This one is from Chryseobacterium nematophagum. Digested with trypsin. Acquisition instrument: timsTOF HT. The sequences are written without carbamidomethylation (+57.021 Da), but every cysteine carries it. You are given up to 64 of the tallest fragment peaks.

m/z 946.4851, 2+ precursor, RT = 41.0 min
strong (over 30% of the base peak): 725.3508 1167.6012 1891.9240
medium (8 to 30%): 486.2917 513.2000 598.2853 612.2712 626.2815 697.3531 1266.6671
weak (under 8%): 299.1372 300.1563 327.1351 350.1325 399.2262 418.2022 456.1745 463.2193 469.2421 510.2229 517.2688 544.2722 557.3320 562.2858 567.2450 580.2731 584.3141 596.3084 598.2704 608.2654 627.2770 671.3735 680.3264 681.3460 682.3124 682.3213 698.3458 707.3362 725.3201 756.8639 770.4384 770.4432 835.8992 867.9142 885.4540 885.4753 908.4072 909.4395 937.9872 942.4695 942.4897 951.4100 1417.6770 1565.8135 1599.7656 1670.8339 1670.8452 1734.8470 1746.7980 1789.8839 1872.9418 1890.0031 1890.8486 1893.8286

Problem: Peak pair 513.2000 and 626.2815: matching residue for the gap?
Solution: It works out to 113.0815, which fits leucine or isoleucine (L/I) (residue mass 113.0841).

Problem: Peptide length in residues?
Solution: 17 residues long.

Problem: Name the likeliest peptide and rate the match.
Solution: YYEGIVPQGDVNAPELK
Assignment confidence: 0.99
Could also be: none in contention

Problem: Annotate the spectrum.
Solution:
| m/z | ion |
|---|---|
| 486.2917 | y4 |
| 557.3320 | y5 |
| 671.3735 | y6 |
| 770.4384 | y7 |
| 885.4753 | y8 |
| 942.4897 | y9 |
| 1167.6012 | y11 |
| 584.3141 | y11^2+ |
| 1266.6671 | y12 |
| 1565.8135 | y15 |
| 327.1351 | b2 |
| 456.1745 | b3 |
| 513.2000 | b4 |
| 626.2815 | b5 |
| 725.3508 | b6 |
| 608.2654 | b5-H2O |
| 707.3362 | b6-H2O |
| 299.1372 | a2 |
| 598.2853 | a5 |
| 697.3531 | a6 |
| 300.1563 | internal-EGI |
| 350.1325 | internal-YEG |
| 399.2262 | internal-EGIV |
| 463.2193 | internal-YEGI |

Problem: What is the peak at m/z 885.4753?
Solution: m/z 885.4753: y8, the last 8 residues (DVNAPELK), charge 1+.

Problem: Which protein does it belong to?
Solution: Methionine--tRNA ligase (metG, A0A3M7LAG3), residues 405 to 421.